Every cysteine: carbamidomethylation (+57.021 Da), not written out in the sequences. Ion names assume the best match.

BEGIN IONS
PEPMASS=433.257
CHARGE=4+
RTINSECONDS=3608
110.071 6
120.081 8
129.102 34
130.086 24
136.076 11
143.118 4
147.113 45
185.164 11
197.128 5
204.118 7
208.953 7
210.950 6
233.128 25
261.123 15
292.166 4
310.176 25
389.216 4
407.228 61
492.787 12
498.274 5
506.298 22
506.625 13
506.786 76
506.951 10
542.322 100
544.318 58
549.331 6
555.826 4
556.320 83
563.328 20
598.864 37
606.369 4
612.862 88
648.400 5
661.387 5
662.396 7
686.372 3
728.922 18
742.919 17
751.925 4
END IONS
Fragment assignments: y1 (147.11), y2 (310.18), y3 (407.23), y3++ (204.12), y4 (506.30), y14+++ (506.63), y15+++ (544.32), b10++ (506.79), b11++ (556.32), b12++ (612.86), b13++ (662.40), y1-H2O (129.10), y1-NH3 (130.09), y2-H2O (292.17), y3-H2O (389.22), b10-NH3++ (498.27), a2 (185.16), internal VP (197.13), internal PY-CO (233.13), internal PY (261.12), imm Y (136.08)
Putative peptide: VLRTSGARGNVIVPYK
Certainty: 99%
PTMs: none; Intensity explained: 69%; Bond coverage: 8 of 15; Taxon: Homo sapiens; Precursor neutral mass: 1728.999 Da; Residues the ladder does not order: R3-N10

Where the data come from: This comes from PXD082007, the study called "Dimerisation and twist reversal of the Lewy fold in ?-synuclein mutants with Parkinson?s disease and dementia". The sample was taken from Homo sapiens. Experimental condition: material: brain; extract: sarkosyl-insoluble fraction; method: label-free LC-MS/MS, Q Exactive Plus. The enzyme used for digestion was trypsin. Precursor fragmentation: HCD.